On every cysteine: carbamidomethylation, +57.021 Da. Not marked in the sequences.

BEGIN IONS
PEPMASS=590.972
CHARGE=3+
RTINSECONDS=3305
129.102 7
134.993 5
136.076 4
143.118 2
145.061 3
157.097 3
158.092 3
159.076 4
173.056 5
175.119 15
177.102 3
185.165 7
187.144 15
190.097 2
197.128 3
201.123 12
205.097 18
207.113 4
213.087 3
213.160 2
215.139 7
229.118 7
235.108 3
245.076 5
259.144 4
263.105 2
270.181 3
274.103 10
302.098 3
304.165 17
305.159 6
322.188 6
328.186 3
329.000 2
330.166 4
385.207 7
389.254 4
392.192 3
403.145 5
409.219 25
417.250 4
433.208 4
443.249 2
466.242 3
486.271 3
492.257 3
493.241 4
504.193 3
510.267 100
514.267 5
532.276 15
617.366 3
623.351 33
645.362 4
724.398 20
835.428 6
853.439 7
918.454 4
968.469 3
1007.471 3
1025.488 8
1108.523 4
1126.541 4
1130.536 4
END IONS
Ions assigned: 510.267 y4+, 623.351 y5+, 409.219 y3+, 724.398 y6+, 205.097 b2+, 304.165 b3+, 175.119 y1+, 532.276 b5+, 187.144 int(IT-CO), 201.123 int(LD-CO), 274.103 int(TGD), 1025.488 y9+, 215.139 int(IT), 853.439 y7+, 229.118 int(LD), 129.102 int(GV-CO), 185.165 int(VL-CO), 385.207 int(GVLD), 322.188 y2+, 305.159 y2-NH3+, 835.428 y7-H2O+, 514.267 b5-H2O+, 245.076 int(DE), 403.145 int(TGDE), 173.056 int(GD), 207.113 int(SF-CO), 645.362 b6+, 1126.541 y10+, 918.454 b9+, 417.250 b4+, 389.254 a4+, 159.076 int(TG), 330.166 int(DIT), 1108.523 y10-H2O+, 1130.536 b11-H2O+, 493.241 y4-NH3+, 968.469 y8+, 392.192 y3-NH3+, 235.108 int(SF), 177.102 a2+, 328.186 int(VLD), 158.092 y1-NH3+, 270.181 int(GVL), 145.061 int(GD-CO), 492.257 y4-H2O+, 197.128 int(IT-H2O), 617.366 a6+, 302.098 int(GDE), 1007.471 y9-H2O+, 157.097 int(GV), 213.160 int(VL), 443.249 int(LDIT)
Peptide: FGVLDITGDETITSFR
Match probability: 0.99
Alternatives: n/a
Modifications: none; Chemical formula: C79H123N19O27; Monoisotopic mass: 1769.8836 Da; Bonds covered: 14 of 15; Precursor neutral mass: 1769.894 Da

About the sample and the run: The sample analysed here came from Roseburia intestinalis L1-82. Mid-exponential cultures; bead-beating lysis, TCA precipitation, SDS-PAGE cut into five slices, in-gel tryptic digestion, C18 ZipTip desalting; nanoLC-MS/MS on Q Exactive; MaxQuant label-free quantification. The sample: strain: L1-82; genome: PRJNA30005; medium: YCFA with 0.5% acetylated galactoglucomannan; time: mid-exponential phase. Protein digestion was performed with trypsin. Measured on Q Exactive (HCD).